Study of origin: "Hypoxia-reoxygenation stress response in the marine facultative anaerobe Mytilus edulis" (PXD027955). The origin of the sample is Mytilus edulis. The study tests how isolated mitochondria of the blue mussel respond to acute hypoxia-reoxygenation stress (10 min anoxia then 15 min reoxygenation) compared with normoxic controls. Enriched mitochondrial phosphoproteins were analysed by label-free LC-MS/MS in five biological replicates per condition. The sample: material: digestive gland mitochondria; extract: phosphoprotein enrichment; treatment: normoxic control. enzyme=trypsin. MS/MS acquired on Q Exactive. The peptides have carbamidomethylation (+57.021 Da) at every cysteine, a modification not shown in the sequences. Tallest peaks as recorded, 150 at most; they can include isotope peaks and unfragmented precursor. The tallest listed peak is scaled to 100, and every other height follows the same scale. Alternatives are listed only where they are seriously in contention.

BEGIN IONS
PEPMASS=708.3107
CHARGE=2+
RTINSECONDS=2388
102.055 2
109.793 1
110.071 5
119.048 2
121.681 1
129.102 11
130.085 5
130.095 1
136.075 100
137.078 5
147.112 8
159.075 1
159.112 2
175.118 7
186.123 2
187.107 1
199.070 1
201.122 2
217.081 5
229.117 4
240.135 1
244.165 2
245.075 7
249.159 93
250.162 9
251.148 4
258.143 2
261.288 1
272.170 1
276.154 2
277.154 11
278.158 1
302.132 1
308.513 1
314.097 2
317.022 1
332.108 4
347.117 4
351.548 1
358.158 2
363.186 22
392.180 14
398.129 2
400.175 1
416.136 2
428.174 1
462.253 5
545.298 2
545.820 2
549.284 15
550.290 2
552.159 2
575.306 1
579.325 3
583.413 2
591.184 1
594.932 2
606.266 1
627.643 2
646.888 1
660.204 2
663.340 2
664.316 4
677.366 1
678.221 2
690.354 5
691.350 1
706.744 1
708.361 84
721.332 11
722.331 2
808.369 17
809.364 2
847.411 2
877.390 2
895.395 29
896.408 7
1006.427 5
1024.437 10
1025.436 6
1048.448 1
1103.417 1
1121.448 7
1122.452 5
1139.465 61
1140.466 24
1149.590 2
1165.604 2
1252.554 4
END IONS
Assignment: unknown
Observed mass: 1414.607 Da